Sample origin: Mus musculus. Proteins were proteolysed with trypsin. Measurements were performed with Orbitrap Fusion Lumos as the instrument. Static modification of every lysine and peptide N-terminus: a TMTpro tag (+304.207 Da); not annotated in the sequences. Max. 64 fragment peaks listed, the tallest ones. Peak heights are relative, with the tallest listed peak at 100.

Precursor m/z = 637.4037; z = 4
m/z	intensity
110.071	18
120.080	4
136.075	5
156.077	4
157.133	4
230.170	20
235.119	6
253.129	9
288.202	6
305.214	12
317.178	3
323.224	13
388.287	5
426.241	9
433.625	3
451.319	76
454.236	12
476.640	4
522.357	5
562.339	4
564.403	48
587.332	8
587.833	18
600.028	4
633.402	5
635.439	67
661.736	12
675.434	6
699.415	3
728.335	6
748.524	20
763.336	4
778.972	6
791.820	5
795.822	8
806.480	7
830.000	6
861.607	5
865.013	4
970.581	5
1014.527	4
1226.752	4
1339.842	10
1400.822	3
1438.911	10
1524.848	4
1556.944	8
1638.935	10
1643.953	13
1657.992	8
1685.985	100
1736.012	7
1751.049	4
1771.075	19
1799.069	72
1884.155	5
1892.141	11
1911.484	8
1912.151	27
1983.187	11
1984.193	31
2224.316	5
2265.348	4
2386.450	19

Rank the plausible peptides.
KKEEEELIALK
Confidence: high, 99%

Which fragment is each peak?
tag ion (305.214), b3(3+) (433.625), y1 (451.319), b4(3+) (476.640), y2 (564.403), y3 (635.439), b9(3+) (661.736), y4 (748.524), b5(2+) (778.972), y5 (861.607), b5 (1556.944), a6 (1657.992), b6 (1685.985), a7 (1771.075), b7 (1799.069), a8 (1884.155), b8 (1912.151), b9 (1983.187)

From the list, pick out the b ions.
b3, b4, b5, b6, b7, b8 and b9.